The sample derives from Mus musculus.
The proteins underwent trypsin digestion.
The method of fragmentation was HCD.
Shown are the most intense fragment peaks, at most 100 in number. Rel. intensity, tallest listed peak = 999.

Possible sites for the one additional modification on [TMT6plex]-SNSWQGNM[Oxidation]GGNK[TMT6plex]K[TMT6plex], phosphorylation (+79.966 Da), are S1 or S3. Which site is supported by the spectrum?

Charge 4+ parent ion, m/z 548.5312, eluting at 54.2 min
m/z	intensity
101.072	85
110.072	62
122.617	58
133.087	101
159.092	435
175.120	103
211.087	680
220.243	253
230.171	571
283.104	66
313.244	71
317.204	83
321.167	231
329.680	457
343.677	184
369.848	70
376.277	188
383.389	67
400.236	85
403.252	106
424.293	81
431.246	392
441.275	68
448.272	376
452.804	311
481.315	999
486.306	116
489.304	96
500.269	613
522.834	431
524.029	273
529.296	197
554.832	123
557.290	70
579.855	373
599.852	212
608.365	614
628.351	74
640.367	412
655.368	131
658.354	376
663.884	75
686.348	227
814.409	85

A modification at S3 accounts for b1 at 317.204 and b2 at 431.246, whereas one at S1 does not. The modification is located at S3, i.e. [TMT6plex]-SNS[Phospho]WQGNM[Oxidation]GGNK[TMT6plex]K[TMT6plex].

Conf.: 0.99
Identified fragments: 101.072 = imm. Q, 159.092 = imm. W, 230.171 = intact tag, 317.204 = b1, 376.277 = y1, 403.252 = a2, 424.293 = y3^2, 431.246 = b2, 452.804 = y4^2, 481.315 = y5^2, 500.269 = b3-98, 522.834 = y6-64^2, 554.832 = y6^2, 608.365 = y8-64^2, 640.367 = y8^2, 686.348 = b4-98, 814.409 = b5-98